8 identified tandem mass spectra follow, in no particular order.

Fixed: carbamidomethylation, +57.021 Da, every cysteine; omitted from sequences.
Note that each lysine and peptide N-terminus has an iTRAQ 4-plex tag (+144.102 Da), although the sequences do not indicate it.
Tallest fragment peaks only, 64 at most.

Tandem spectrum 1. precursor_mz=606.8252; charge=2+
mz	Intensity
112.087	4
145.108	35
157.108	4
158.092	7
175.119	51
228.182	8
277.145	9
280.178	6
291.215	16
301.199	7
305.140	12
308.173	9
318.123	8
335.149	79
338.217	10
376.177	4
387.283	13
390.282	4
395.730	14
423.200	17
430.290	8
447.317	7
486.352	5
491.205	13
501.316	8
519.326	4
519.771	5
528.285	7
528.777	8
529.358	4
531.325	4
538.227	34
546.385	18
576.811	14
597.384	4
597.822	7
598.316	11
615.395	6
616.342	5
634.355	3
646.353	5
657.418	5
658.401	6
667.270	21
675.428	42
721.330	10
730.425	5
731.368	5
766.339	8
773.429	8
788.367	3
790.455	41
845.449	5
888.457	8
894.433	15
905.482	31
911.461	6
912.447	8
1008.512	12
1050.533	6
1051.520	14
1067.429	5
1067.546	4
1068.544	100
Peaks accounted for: 175.119 [y1], 447.317 [y2], 546.385 [y3], 675.428 [y4], 338.217 [y4^2], 790.455 [y5], 395.730 [y5^2], 905.482 [y6], 308.173 [b1], 423.200 [b2], 538.227 [b3], 667.270 [b4], 766.339 [b5], 519.771 [b6^2], 157.108 [y1-18], 158.092 [y1-17], 430.290 [y2-17], 529.358 [y3-17], 657.418 [y4-18], 658.401 [y4-17], 773.429 [y5-17], 888.457 [y6-17], 280.178 [a1], 597.822 [precursor-18^2], 598.316 [precursor-17^2], 501.316 [EVK internal], 616.342 [DEVK internal], 112.087 [Imm-R-17], 145.108 [intact tag]
Top candidate: YDDEVKR [very strong]
PTMs: only the fixed ones | Neutral mass: 1211.636 Da

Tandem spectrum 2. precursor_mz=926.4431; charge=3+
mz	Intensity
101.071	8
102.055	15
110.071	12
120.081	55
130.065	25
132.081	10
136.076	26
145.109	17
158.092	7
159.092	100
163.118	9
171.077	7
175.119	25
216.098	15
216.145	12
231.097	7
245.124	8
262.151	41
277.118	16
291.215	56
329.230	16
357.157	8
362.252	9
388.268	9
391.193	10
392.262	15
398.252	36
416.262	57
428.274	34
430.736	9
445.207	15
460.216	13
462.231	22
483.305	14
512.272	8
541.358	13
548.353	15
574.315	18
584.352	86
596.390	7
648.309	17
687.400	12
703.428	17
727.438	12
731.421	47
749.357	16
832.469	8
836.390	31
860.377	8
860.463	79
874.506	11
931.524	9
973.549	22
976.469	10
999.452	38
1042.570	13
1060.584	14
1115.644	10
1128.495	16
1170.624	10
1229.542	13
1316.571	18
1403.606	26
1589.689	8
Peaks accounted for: 175.119 [y1], 262.151 [y2], 391.193 [y3], 462.231 [y4], 648.309 [y5], 749.357 [y6], 836.390 [y7], 999.452 [y8], 1128.495 [y9], 1229.542 [y10], 1316.571 [y11], 1403.606 [y12], 1589.689 [y13], 216.145 [b1], 329.230 [b2], 416.262 [b3], 584.352 [b5], 731.421 [b6], 860.463 [b7], 973.549 [b8], 1060.584 [b9], 158.092 [y1-17], 245.124 [y2-17], 445.207 [y4-17], 398.252 [b3-18], 1042.570 [b9-18], 1170.624 [b10-18], 388.268 [a3], 703.428 [a6], 832.469 [a7], 216.098 [SQ internal], 231.097 [TE internal], 277.118 [FE internal], 101.071 [Imm-Q], 102.055 [Imm-E], 120.081 [Imm-F], 136.076 [Imm-Y], 159.092 [Imm-W], 145.109 [intact tag]
Top candidate: ALSPAFELSQWSSTEYSTWAESR [very strong]
PTMs: only the fixed ones | Neutral mass: 2776.307 Da

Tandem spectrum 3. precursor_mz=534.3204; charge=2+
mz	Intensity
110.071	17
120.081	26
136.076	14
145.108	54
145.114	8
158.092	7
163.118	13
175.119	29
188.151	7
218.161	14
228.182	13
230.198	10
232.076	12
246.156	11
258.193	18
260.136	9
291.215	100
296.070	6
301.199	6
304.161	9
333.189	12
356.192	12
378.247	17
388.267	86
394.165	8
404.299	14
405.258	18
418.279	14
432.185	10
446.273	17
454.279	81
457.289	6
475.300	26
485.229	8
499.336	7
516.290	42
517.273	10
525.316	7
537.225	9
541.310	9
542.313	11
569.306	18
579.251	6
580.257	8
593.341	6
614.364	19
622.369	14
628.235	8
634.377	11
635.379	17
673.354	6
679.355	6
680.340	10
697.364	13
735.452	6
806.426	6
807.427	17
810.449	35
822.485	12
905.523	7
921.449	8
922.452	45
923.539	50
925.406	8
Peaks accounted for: 291.215 [y1], 388.267 [y2], 475.300 [y3], 622.369 [y4], 735.452 [y5], 822.485 [y6], 246.156 [b1], 333.189 [b2], 446.273 [b3], 593.341 [b4], 457.289 [y3-18], 218.161 [a1], 418.279 [a3], 525.316 [precursor-18^2], 120.081 [Imm-F], 145.108 [intact tag]
Top candidate: TSLFSPK [very strong]
PTMs: only the fixed ones | Neutral mass: 1066.626 Da

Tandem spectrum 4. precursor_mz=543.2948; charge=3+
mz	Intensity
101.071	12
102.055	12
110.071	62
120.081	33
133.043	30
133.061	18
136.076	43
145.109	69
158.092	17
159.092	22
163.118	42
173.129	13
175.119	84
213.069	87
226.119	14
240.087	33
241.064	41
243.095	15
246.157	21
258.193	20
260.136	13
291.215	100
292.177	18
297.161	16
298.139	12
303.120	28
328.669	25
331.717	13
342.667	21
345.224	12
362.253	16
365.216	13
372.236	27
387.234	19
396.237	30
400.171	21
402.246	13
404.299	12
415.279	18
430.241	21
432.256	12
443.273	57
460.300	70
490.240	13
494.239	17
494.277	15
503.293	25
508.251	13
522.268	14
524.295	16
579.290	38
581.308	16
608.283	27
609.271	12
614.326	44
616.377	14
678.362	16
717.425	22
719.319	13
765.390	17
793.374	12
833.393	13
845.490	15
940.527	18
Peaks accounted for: 175.119 [y1], 246.157 [y2], 345.224 [y3], 432.256 [y4], 503.293 [y5], 616.377 [y6], 717.425 [y7], 845.490 [y8], 387.234 [b2], 524.295 [b3], 342.667 [b4^2], 158.092 [y1-17], 765.390 [b5-18], 101.071 [Imm-Q], 102.055 [Imm-E], 110.071 [Imm-H], 133.043 [Imm-C(cam)], 145.109 [intact tag]
Top candidate: EIHCVQTIASVAR [very strong]
PTMs: only the fixed ones | Neutral mass: 1626.863 Da

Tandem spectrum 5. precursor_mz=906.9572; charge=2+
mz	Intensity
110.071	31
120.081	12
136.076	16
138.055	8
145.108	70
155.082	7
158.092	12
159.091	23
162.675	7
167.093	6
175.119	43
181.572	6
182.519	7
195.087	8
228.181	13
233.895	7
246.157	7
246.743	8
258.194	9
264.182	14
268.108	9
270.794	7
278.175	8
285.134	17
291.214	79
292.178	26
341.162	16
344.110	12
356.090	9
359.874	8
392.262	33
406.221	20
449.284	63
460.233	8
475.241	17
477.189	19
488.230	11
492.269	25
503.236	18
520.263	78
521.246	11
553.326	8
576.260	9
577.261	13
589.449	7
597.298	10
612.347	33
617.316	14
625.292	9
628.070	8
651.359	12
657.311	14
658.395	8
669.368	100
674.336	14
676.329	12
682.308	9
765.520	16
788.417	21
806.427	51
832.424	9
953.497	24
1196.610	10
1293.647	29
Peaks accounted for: 291.214 [y1], 392.262 [y2], 449.284 [y3], 612.347 [y4], 669.368 [y5], 806.427 [y6], 953.497 [y7], 1293.647 [y10], 292.178 [b1], 406.221 [b2], 520.263 [b3], 617.316 [b4], 674.336 [b5], 651.359 [y5-18], 788.417 [y6-18], 503.236 [b3-17], 657.311 [b5-17], 264.182 [a1], 492.269 [a3], 155.082 [PG internal], 167.093 [HG-28 internal], 195.087 [HG internal], 285.134 [FH internal], 341.162 [PGW internal], 488.230 [PGWF internal], 625.292 [PGWFH internal], 682.308 [PGWFHG internal], 110.071 [Imm-H], 120.081 [Imm-F], 136.076 [Imm-Y], 159.091 [Imm-W], 145.108 [intact tag]
Top candidate: FNNPGWFHGYGTK [very strong]
PTMs: only the fixed ones | Neutral mass: 1811.900 Da

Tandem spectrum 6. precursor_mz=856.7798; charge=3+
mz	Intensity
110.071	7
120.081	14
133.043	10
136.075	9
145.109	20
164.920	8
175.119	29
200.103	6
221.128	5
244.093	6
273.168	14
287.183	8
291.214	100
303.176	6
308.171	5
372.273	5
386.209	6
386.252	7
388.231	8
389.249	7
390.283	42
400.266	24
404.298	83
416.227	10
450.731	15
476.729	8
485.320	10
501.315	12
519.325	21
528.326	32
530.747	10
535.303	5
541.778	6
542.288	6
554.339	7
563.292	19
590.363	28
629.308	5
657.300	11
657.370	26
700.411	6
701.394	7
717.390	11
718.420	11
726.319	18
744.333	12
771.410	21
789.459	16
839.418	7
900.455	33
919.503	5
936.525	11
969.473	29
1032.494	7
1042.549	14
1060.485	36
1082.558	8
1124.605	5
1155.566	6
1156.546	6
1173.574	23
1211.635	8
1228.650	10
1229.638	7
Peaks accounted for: 291.214 [y1], 390.283 [y2], 519.325 [y3], 590.363 [y4], 718.420 [y5], 789.459 [y6], 936.525 [y7], 1124.605 [y9], 1211.635 [y10], 287.183 [b2], 400.266 [b3], 528.326 [b4], 657.370 [b5], 771.410 [b6], 900.455 [b7], 1060.485 [b8], 1173.574 [b9], 501.315 [y3-18], 700.411 [y5-18], 701.394 [y5-17], 919.503 [y7-17], 1155.566 [b9-18], 1156.546 [b9-17], 372.273 [a3], 1032.494 [a8], 200.103 [AQ internal], 244.093 [EN internal], 120.081 [Imm-F], 133.043 [Imm-C(cam)], 145.109 [intact tag]
Top candidate: AALQENECLLASSTFAQAEVK [very strong]
PTMs: only the fixed ones | Neutral mass: 2567.318 Da

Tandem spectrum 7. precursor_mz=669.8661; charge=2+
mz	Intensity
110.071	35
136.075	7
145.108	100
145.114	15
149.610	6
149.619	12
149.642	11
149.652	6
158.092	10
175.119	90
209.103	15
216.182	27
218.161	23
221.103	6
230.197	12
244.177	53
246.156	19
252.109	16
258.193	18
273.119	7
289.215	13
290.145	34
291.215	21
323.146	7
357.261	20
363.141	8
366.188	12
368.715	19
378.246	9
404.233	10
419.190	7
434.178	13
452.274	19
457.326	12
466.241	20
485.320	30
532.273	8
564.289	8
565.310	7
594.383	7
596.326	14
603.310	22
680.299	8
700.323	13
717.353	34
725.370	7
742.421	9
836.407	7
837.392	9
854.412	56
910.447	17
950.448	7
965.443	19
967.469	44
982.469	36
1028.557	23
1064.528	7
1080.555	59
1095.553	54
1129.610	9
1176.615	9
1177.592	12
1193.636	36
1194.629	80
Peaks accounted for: 175.119 [y1], 290.145 [y2], 419.190 [y3], 532.273 [y4], 603.310 [y5], 717.353 [y6], 854.412 [y7], 982.469 [y8], 1095.553 [y9], 244.177 [b1], 357.261 [b2], 485.320 [b3], 368.715 [b5^2], 404.233 [b6^2], 158.092 [y1-17], 273.119 [y2-17], 700.323 [y6-17], 836.407 [y7-18], 837.392 [y7-17], 965.443 [y8-17], 216.182 [a1], 457.326 [a3], 252.109 [HN internal], 323.146 [HNA internal], 110.071 [Imm-H], 145.108 [intact tag]
Top candidate: VIQHNALEDR [very strong]
PTMs: only the fixed ones | Neutral mass: 1337.718 Da

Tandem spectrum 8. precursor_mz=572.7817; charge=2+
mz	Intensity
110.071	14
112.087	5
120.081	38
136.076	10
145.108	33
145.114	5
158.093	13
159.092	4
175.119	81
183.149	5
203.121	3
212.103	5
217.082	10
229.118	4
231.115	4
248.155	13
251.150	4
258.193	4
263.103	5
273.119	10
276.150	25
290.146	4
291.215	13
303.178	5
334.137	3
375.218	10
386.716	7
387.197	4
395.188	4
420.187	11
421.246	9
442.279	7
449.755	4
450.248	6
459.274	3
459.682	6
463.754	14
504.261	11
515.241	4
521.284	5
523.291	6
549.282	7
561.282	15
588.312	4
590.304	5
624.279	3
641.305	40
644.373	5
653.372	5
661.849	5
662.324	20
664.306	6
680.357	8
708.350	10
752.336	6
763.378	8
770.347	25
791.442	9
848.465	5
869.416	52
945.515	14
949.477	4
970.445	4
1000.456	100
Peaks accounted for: 175.119 [y1], 290.146 [y2], 641.305 [y5], 770.347 [y6], 869.416 [y7], 276.150 [b1], 375.218 [b2], 504.261 [b3], 561.282 [b4], 708.350 [b5], 970.445 [b7], 158.093 [y1-17], 273.119 [y2-17], 420.187 [y3-17], 624.279 [y5-17], 752.336 [y6-18], 248.155 [a1], 680.357 [a5], 229.118 [VE internal], 263.103 [FD internal], 334.137 [EGF internal], 112.087 [Imm-R-17], 120.081 [Imm-F], 145.108 [intact tag]
Top candidate: MVEGFFDR [very strong]
PTMs: only the fixed ones | Neutral mass: 1143.549 Da

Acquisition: The sample derives from Mus musculus. Cleavage enzyme: trypsin. Which instrument? Q Exactive.